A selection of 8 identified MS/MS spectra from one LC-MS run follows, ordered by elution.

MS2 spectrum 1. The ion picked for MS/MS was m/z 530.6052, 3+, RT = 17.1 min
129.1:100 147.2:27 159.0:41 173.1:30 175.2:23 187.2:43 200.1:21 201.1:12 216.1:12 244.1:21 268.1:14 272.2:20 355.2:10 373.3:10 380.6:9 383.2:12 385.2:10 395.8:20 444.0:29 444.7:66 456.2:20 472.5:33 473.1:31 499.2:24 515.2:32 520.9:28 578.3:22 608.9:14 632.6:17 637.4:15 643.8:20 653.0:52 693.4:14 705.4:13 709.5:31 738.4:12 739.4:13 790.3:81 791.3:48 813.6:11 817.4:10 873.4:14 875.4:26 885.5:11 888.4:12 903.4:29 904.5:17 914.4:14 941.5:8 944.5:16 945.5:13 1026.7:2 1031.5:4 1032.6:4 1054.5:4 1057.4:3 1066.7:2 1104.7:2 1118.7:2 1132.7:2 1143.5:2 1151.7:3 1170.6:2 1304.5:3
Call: ATISDAKLPDTDNTK
Match confidence: almost certain
Annotated peaks: 147.2 -> y1; 578.3 -> y5; 693.4 -> y6; 790.3 -> y7; 395.8 -> y7²⁺; 903.4 -> y8; 1031.5 -> y9; 1304.5 -> y12; 653.0 -> y12²⁺; 709.5 -> y13²⁺; 173.1 -> b2; 373.3 -> b4; 187.2 -> b4²⁺; 129.1 -> y1-H2O; 643.8 -> y12-H2O²⁺; 268.1 -> b3-H2O; 355.2 -> b4-H2O; 791.3 -> y7+i; 904.5 -> y8+i

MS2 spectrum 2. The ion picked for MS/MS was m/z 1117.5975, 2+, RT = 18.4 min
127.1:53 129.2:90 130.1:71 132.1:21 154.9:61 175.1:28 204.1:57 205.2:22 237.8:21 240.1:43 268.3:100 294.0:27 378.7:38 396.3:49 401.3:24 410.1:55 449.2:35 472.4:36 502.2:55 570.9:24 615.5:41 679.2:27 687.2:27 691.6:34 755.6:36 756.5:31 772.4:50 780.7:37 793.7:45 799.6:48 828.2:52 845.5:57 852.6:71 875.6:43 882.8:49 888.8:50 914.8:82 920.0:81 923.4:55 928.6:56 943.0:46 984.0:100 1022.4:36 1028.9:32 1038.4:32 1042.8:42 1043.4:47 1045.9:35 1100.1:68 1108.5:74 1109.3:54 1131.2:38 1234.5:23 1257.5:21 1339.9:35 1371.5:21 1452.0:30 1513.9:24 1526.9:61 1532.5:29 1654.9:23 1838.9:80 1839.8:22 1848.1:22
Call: GPLKPSAGPGGGGTQTQQINQLK
Match confidence: highly likely
Annotated peaks: 502.2 -> y4; 615.5 -> y5; 687.2 -> y13²⁺; 1526.9 -> y15; 1654.9 -> y17; 828.2 -> y17²⁺; 1838.9 -> y19; 920.0 -> y19²⁺; 984.0 -> y20²⁺; 154.9 -> b2; 268.3 -> b3; 396.3 -> b4; 129.2 -> y1-H2O; 845.5 -> b10-NH3; 127.1 -> a2; 240.1 -> a3; 1108.5 -> prec-H2O²⁺; 1839.8 -> y19+i

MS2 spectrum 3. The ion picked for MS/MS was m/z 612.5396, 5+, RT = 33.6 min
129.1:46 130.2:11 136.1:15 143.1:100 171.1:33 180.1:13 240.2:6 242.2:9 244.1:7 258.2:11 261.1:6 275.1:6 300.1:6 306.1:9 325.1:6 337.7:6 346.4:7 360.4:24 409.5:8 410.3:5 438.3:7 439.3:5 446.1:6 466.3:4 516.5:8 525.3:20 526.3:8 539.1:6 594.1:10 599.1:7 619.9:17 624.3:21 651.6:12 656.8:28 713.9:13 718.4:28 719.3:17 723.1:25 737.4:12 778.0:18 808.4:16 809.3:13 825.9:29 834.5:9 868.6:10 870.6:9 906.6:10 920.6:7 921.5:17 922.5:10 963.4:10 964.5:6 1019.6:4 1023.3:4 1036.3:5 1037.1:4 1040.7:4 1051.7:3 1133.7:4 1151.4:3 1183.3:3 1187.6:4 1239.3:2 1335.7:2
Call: AVATIKPAHVLQEKEEQHQIAIVSYQK
Match confidence: almost certain
Annotated peaks: 275.1 -> y2; 624.3 -> y5; 737.4 -> y6; 808.4 -> y7; 921.5 -> y8; 594.1 -> y10²⁺; 1036.3 -> y17²⁺; 825.9 -> y21³⁺; 171.1 -> b2; 242.2 -> b3; 129.1 -> y1-H2O; 258.2 -> y2-NH3; 778.0 -> y13-H2O²⁺; 325.1 -> b4-H2O; 143.1 -> a2; 525.3 -> y4 or y9²⁺; 868.6 -> y22³⁺ or b24-H2O³⁺; 906.6 -> y15-H2O²⁺ or y23³⁺; 136.1 -> imm(Y); 922.5 -> y8+i

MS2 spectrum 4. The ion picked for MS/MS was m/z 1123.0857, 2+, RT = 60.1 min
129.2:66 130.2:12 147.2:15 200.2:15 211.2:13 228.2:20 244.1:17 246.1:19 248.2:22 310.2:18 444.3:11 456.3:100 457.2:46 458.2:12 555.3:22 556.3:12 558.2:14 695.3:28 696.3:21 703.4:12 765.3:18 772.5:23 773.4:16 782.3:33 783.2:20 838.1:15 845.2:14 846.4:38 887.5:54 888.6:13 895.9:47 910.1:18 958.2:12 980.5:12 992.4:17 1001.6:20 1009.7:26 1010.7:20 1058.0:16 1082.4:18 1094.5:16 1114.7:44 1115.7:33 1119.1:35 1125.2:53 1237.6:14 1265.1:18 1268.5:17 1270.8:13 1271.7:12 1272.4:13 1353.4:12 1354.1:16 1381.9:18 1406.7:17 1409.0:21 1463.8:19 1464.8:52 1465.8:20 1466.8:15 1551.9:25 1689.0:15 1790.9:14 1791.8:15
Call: NISNEHSPVDLEAHFVPLVK
Match confidence: almost certain
Annotated peaks: 147.2 -> y1; 246.1 -> y2; 456.3 -> y4; 555.3 -> y5; 1463.8 -> y13; 1009.7 -> y18²⁺; 558.2 -> b5; 695.3 -> b6; 782.3 -> b7; 1406.7 -> b13; 772.5 -> b14²⁺; 129.2 -> y1-H2O; 211.2 -> b2-NH3; 765.3 -> b7-NH3; 200.2 -> a2; 228.2 -> b2 or y2-H2O; 783.2 -> b7+i

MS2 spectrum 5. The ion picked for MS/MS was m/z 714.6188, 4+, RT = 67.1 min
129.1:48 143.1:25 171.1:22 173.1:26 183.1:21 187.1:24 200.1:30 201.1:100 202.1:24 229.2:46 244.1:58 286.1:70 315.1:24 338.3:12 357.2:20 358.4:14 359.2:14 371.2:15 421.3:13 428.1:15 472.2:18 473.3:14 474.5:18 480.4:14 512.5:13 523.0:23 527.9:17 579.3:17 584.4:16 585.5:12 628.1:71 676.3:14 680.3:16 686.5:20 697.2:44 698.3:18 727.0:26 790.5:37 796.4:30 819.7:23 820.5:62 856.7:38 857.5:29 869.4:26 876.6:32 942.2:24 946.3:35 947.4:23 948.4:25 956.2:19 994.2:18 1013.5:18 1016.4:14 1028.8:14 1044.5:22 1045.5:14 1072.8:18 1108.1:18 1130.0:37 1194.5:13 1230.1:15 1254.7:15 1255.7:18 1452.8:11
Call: DLGLAQDSATDTKSPTPLGSLAHQIYR
Match confidence: almost certain
Annotated peaks: 338.3 -> y2; 579.3 -> y4; 1044.5 -> y9; 523.0 -> y9²⁺; 1254.7 -> y11; 628.1 -> y11²⁺; 1452.8 -> y13; 727.0 -> y13²⁺; 1028.8 -> y19²⁺; 876.6 -> y25³⁺; 229.2 -> b2; 286.1 -> b3; 201.1 -> a2; 371.2 -> a4; 1130.0 -> y21²⁺ or b23-H2O²⁺; 1045.5 -> y9+i

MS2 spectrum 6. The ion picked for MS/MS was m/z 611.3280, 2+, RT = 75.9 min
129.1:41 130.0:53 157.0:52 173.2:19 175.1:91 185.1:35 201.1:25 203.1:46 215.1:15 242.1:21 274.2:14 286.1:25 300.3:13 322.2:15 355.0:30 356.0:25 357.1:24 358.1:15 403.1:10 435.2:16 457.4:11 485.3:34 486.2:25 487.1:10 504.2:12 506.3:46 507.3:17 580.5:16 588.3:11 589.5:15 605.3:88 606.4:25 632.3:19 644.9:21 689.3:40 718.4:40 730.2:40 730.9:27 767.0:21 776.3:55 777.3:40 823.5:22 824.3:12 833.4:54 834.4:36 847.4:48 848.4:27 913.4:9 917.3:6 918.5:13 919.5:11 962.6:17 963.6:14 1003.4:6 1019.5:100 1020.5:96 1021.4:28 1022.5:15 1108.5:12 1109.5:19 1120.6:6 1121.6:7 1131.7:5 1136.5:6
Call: TTGEDIVALFR
Match confidence: almost certain
Annotated peaks: 322.2 -> y2; 435.2 -> y3; 506.3 -> y4; 605.3 -> y5; 718.4 -> y6; 833.4 -> y7; 962.6 -> y8; 1019.5 -> y9; 1120.6 -> y10; 203.1 -> b2; 504.2 -> b5; 157.0 -> y1-H2O; 588.3 -> y5-NH3; 185.1 -> b2-H2O; 242.1 -> b3-H2O; 175.1 -> y1 or a2; 507.3 -> y4+i; 606.4 -> y5+i; 834.4 -> y7+i

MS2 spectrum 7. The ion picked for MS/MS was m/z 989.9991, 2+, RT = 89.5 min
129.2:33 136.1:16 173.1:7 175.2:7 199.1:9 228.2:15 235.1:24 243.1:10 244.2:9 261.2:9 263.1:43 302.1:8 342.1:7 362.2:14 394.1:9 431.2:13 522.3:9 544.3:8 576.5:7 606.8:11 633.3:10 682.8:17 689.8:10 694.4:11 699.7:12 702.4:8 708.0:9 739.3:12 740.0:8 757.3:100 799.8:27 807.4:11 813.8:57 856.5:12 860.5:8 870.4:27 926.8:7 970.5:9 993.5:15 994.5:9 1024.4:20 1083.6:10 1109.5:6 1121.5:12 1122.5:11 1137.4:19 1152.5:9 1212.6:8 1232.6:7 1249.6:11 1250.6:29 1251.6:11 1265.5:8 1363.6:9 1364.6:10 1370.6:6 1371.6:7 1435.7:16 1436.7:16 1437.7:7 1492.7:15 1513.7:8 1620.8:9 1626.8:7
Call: TAEEIWQQSVIGDYLAR
Match confidence: highly likely
Annotated peaks: 175.2 -> y1; 522.3 -> y4; 694.4 -> y6; 807.4 -> y7; 993.5 -> y9; 1121.5 -> y10; 1249.6 -> y11; 1435.7 -> y12; 173.1 -> b2; 302.1 -> b3; 431.2 -> b4; 544.3 -> b5; 1620.8 -> b14; 228.2 -> y2-H2O; 342.1 -> y3-NH3; 1232.6 -> y11-NH3; 702.4 -> a6; 136.1 -> imm(Y); 994.5 -> y9+i; 1436.7 -> y12+i

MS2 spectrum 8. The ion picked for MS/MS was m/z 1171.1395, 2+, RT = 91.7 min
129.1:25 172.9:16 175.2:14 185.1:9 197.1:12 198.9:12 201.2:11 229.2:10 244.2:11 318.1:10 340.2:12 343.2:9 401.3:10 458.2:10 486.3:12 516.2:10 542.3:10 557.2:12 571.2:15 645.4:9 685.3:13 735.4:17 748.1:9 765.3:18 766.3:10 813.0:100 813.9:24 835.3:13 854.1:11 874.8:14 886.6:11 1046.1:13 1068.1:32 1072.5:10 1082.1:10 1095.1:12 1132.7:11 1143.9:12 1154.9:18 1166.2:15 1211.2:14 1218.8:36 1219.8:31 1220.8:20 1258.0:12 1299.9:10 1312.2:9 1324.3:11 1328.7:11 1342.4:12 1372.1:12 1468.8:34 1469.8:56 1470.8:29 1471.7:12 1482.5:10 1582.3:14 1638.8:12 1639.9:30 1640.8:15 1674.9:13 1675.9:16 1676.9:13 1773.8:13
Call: TVGQAFVGLPDEAAVLKEDLLR
Match confidence: highly likely
Annotated peaks: 175.2 -> y1; 401.3 -> y3; 516.2 -> y4; 645.4 -> y5; 886.6 -> y7; 1468.8 -> y13; 1638.8 -> y15; 201.2 -> b2; 685.3 -> b7-H2O; 1328.7 -> a14

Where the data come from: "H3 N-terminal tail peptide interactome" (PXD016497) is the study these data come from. Species of origin: Xenopus laevis. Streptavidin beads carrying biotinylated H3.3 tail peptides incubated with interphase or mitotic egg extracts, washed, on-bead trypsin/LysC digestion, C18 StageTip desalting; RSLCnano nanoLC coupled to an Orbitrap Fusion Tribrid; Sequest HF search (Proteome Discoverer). Sample details: material: egg extract; extract: biotinylated H3.3 N-terminal tail peptide pull-down, streptavidin beads. Protein cleavage by trypsin. Acquired with HCD fragmentation. MS2 resolution: low (0.5 m/z tolerance).